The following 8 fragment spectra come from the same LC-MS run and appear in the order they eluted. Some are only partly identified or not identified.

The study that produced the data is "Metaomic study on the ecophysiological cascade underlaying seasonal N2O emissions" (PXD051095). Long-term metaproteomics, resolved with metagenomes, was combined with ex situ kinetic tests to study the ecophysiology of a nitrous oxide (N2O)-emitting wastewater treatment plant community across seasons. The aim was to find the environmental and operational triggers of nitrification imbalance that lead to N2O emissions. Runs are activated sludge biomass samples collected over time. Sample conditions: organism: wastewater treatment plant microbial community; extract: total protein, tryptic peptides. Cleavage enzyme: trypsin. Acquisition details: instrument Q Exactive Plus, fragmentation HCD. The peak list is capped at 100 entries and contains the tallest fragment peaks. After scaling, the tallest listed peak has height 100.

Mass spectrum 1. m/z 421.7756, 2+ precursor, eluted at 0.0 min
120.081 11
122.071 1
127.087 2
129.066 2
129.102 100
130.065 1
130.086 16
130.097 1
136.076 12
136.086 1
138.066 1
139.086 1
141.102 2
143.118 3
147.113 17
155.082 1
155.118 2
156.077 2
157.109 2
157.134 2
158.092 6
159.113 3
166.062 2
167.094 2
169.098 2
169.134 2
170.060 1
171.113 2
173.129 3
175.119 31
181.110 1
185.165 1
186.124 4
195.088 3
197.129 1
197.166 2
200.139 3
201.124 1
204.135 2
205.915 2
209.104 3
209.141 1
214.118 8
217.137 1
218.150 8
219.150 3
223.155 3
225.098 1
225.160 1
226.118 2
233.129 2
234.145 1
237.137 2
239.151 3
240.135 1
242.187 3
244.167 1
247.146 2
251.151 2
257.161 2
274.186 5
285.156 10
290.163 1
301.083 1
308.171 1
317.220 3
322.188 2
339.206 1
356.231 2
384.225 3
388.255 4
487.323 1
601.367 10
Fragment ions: none
Leading candidate: unassigned

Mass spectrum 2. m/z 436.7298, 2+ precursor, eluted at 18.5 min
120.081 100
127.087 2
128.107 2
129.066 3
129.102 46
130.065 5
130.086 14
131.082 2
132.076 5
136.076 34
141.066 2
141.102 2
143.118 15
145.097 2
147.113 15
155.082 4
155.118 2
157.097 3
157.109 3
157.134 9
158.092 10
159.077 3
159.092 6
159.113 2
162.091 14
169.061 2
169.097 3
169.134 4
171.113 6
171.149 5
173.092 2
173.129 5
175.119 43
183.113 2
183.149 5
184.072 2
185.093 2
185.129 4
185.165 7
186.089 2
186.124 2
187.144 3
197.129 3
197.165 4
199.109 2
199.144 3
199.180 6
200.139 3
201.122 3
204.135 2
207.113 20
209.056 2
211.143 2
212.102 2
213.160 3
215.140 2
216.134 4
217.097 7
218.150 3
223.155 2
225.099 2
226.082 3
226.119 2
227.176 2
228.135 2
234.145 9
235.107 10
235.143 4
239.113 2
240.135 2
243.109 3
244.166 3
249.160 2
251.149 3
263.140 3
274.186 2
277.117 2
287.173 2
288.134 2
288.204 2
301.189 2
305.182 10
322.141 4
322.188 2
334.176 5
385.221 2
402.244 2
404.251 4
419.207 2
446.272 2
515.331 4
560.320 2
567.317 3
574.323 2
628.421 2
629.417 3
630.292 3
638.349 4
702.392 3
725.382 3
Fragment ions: imm F = 120.081, y1-H2O+ = 129.102, imm Y = 136.076, a2+ = 207.113, int. VA-CO = 143.118, y1+ = 147.113, y1-NH3+ = 130.086, y3+ = 305.182, b2+ = 235.107, y2+ = 234.145, b2-H2O+ = 217.097, int. VA = 171.113, int. AYV = 334.176, int. SAY = 322.141, y6+ = 638.349, int. YV-CO = 235.143, y4+ = 404.251, y2-H2O+ = 216.134, y7+ = 725.382, int. SA = 159.077, int. YV = 263.140, y5+ = 567.317, int. SA-CO = 131.082, b3-H2O+ = 288.134, int. SA-H2O = 141.066, y3-H2O+ = 287.173
Leading candidate: FSAYVASK
Probability: 0.98

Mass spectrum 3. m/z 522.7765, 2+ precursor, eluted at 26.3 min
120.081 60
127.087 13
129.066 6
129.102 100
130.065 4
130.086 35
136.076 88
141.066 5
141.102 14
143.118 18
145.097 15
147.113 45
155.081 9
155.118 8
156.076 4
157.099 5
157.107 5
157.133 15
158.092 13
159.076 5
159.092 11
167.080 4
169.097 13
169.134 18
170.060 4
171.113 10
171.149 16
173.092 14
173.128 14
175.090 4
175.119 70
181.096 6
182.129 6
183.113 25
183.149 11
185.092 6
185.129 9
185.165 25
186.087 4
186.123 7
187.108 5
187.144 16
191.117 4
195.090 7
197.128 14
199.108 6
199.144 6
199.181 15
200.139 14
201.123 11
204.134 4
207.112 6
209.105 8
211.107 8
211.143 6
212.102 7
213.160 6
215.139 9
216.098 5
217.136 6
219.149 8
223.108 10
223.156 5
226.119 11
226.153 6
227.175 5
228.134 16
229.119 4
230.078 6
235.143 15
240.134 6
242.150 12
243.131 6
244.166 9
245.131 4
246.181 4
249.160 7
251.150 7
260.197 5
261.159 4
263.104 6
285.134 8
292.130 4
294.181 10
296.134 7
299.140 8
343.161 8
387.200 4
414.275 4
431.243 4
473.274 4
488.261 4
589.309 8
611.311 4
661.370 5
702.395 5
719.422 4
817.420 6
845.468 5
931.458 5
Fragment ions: y1-H2O+ = 129.102, imm F = 120.081, y1+ = 147.113, y1-NH3+ = 130.086, b2+ = 228.134, a2+ = 200.139, y2+ = 294.181, b2-NH3+ = 211.107, b3+ = 343.161, y5+ = 589.309, y7+ = 817.420, y8+ = 931.458, y6+ = 702.395, y4+ = 488.261, y3+ = 431.243
Leading candidate: INDLTGHFK
Probability: 0.99

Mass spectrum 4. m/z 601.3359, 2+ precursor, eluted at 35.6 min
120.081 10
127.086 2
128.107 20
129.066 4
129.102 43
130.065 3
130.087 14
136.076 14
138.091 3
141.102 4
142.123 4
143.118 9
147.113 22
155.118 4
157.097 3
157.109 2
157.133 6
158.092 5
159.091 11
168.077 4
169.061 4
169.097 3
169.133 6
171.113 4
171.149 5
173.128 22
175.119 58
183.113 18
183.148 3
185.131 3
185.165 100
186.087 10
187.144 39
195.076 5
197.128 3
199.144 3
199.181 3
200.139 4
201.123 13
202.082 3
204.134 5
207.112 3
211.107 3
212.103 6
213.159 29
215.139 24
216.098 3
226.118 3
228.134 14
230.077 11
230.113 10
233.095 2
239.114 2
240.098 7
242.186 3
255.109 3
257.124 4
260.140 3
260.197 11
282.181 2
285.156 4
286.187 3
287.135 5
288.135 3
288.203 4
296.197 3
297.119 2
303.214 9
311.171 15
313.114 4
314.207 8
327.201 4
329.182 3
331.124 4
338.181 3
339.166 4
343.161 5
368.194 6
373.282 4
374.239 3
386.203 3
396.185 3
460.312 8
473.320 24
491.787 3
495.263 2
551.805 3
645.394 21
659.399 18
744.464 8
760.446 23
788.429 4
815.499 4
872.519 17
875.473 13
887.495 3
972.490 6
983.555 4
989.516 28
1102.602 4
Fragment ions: a2+ = 185.165, y1+ = 175.119, b2+ = 213.159, y8+ = 989.516, y4+ = 473.320, y6+ = 760.446, y5+ = 659.399, y7+ = 875.473, imm W = 159.091, y2+ = 303.214, y8-NH3+ = 972.490, y1-NH3+ = 158.092, int. LND = 343.161, int. NDT-H2O = 313.114, b3+ = 327.201, int. NDT = 331.124, y9+ = 1102.602, y9++ = 551.805, y2-NH3+ = 286.187, y1-H2O+ = 157.109, y8++ = 495.263
Leading candidate: VLNDTWGIKR
Probability: 0.99

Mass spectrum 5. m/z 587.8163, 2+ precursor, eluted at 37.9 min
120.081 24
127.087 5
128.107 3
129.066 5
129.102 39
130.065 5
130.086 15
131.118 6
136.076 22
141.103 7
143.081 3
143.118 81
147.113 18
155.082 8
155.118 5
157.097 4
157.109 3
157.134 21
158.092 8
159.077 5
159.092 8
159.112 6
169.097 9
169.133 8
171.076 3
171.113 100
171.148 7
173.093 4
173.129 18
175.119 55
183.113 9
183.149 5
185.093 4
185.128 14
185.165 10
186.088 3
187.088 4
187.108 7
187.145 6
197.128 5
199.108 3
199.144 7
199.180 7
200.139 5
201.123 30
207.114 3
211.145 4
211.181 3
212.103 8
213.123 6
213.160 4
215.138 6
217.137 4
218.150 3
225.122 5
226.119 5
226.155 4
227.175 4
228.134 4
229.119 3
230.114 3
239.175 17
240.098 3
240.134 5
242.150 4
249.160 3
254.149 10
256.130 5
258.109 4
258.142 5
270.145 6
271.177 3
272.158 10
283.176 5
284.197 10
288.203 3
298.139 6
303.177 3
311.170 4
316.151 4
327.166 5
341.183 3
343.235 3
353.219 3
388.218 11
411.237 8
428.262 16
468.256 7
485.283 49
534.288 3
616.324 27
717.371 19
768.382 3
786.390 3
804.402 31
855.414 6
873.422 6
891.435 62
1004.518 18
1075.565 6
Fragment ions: y9+ = 891.435, y1+ = 175.119, y5+ = 485.283, y8+ = 804.402, y6+ = 616.324, a2+ = 157.134, y7+ = 717.371, y4+ = 428.262, b2+ = 185.128, b3+ = 284.197, int. PGV = 254.149, y1-NH3+ = 158.092, y4-NH3+ = 411.237, int. GPG = 212.103, y5-NH3+ = 468.256, y9-H2O+ = 873.422, int. GPGV = 311.170, y1-H2O+ = 157.109, b4-H2O+ = 353.219, y8-H2O+ = 786.390
Leading candidate: IAVSSTMGPGVR
Probability: 0.99

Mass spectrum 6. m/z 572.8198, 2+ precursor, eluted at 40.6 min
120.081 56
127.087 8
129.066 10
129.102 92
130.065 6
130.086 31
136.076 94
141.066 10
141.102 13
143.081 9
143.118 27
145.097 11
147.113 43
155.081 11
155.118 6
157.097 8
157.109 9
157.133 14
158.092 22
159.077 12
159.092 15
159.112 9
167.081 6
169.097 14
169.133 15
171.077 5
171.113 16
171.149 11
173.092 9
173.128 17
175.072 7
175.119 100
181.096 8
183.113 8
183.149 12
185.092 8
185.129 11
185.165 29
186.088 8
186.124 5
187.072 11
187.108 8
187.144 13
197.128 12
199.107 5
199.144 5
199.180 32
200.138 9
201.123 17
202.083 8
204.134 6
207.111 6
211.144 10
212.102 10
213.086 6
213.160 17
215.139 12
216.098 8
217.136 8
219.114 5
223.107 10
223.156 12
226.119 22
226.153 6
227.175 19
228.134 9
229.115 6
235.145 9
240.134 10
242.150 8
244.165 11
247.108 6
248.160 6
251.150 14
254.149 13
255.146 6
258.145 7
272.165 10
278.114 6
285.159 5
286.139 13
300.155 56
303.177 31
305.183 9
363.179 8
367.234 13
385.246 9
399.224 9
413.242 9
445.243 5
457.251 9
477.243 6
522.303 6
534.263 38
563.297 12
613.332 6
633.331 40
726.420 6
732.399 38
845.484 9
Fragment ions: y1+ = 175.119, b3+ = 300.155, y6+ = 633.331, y7+ = 732.399, y5+ = 534.263, y1-NH3+ = 158.092, a2+ = 159.077, b2+ = 187.072, int. VGT-H2O = 240.134, a4+ = 385.246, y8+ = 845.484, b4+ = 413.242, y1-H2O+ = 157.109, int. VGT = 258.145, y4+ = 477.243
Leading candidate: ADLLVVGTSNR
Probability: 0.99

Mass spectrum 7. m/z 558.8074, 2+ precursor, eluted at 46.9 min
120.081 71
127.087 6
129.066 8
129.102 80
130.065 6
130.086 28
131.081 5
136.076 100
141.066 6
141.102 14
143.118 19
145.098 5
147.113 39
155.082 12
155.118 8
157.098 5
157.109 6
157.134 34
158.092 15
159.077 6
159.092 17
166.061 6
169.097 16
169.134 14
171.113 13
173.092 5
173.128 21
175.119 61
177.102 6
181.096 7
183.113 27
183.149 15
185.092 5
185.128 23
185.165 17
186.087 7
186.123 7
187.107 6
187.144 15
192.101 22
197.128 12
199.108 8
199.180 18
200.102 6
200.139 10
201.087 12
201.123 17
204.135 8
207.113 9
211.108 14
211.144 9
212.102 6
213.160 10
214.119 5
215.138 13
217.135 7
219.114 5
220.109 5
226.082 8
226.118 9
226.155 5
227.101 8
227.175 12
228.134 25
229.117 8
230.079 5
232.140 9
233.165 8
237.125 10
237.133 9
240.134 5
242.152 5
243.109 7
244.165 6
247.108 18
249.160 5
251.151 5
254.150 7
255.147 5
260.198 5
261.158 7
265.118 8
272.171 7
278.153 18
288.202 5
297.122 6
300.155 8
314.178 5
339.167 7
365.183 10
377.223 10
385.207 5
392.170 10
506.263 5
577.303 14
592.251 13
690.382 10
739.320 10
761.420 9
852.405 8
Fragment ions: y1-H2O+ = 129.102, y1+ = 147.113, y1-NH3+ = 130.086, b2+ = 228.134, y2+ = 278.153, b2-NH3+ = 211.108, y5+ = 577.303, a2+ = 200.139, y6+ = 690.382, y3+ = 377.223, y7+ = 761.420, b3-NH3+ = 339.167, y4+ = 506.263
Leading candidate: LNQALAEVMK
Probability: 0.90

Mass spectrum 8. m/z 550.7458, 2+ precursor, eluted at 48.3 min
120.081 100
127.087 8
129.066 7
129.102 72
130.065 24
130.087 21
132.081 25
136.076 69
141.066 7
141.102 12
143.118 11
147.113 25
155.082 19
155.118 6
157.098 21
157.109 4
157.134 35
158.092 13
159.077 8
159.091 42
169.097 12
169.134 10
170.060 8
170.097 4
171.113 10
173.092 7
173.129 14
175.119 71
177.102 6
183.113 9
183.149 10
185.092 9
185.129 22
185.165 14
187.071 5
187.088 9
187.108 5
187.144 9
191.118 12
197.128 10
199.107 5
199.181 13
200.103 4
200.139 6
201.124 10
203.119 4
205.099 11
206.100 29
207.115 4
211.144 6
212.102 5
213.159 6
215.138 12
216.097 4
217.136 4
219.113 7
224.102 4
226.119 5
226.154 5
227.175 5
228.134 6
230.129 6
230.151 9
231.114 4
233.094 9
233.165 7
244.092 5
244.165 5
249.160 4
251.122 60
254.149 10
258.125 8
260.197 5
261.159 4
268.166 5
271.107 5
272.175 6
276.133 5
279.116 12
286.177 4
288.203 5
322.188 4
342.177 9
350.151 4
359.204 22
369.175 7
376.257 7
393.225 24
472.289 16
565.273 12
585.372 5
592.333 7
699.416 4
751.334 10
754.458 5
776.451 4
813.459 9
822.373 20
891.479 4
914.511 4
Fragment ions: imm F = 120.081, y1+ = 175.119, a2+ = 251.122, y3+ = 393.225, y8+ = 822.373, y1-NH3+ = 158.092, b2+ = 279.116, y5+ = 565.273, y7+ = 751.334, int. FAG = 276.133, int. GEG = 244.092, b3+ = 350.151, y2+ = 322.188, y1-H2O+ = 157.109
Leading candidate: MFAGEGDAFR
Probability: 0.75